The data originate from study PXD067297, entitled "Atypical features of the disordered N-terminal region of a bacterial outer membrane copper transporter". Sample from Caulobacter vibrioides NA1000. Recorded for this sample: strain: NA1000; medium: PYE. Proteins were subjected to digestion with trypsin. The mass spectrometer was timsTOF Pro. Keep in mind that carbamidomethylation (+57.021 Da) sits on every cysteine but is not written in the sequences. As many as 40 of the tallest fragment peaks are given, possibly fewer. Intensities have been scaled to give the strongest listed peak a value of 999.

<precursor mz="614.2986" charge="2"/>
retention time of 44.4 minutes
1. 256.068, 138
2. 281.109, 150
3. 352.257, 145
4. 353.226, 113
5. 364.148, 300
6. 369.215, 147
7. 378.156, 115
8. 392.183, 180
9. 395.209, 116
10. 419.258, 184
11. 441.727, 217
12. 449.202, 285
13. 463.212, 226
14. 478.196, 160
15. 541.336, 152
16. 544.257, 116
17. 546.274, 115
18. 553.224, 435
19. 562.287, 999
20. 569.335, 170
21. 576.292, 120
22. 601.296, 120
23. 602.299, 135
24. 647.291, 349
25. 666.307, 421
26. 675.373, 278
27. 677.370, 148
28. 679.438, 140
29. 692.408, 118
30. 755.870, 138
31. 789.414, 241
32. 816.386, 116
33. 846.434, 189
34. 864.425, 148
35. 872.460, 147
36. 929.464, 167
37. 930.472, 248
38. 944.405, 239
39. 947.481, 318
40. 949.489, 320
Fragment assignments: 281.109 y2, 364.148 y3-18, 392.183 internal YDL, 449.202 internal AVYD, 478.196 y5-18, 553.224 y6, 562.287 b5, 666.307 y7, 675.373 b6, 789.414 b8, 846.434 b9, 929.464 b10-18, 944.405 y9, 947.481 b10
Rank 1: IAVYDLGGGTFD
Probability: 0.99
Chemical formula: C56H82N12O19 | Precursor mass error: +0.6 ppm | Cleavages seen: 6 of 11 | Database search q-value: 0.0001 | Species: Caulobacter vibrioides | Neutral mass: 1226.583 Da | Order not shown by the fragments: I1-V3, Y4-D5, F11-D12